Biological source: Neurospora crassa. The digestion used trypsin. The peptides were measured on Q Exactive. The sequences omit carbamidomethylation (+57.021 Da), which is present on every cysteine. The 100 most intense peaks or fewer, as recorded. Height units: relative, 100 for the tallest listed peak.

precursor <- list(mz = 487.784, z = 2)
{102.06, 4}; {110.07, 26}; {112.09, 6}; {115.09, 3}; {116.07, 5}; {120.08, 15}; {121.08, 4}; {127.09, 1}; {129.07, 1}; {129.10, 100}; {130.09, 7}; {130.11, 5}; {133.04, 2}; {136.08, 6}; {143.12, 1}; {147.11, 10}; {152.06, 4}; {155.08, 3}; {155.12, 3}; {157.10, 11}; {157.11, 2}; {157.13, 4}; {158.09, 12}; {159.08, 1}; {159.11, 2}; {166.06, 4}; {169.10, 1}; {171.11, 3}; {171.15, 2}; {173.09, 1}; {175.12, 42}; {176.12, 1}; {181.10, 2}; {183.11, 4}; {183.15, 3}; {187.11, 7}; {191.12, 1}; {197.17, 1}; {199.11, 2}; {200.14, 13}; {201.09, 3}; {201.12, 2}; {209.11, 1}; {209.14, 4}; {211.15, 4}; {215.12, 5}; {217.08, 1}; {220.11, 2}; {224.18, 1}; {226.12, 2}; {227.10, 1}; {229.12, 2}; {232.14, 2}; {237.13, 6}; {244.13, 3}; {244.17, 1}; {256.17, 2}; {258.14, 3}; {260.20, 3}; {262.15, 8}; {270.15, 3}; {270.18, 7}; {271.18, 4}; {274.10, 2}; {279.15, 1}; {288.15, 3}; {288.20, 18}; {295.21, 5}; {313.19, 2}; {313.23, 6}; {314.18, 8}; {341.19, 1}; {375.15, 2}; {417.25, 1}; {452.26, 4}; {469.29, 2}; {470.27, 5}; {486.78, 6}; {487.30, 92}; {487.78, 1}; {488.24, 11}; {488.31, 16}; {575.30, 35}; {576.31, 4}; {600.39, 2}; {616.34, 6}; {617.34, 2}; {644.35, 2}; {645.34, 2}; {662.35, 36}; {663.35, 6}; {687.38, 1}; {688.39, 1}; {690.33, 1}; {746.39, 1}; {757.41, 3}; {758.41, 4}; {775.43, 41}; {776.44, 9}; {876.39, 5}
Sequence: AKLSSAELR (confidence 99%)
Modifications: none | Molecular formula: C41H75N13O14 | Monoisotopic mass: 973.5556 Da | Backbone bonds with an ion: 6 of 8 | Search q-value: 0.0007 | Organism: Neurospora crassa | Observed mass: 973.553 Da | Residues the ladder does not order: S4-A6
Labelled peaks:
- imm E, 102.06
- imm R-NH3, 112.09
- y1-H2O, 157.11
- y1-NH3, 158.09
- y1, 175.12
- y1 13C, 176.12
- b2-NH3, 183.11
- b2, 200.14
- y2-NH3, 271.18
- y2, 288.20
- b3-H2O, 295.21
- b3, 313.23
- int(SSAE), 375.15
- y3, 417.25
- y8²⁺, 452.26
- y4-H2O, 470.27
- p²⁺, 487.78
- y6-H2O, 644.35
- y6, 662.35
- y6 13C, 663.35
- b7, 687.38
- y7-NH3, 758.41
- y7, 775.43
- y7 13C, 776.44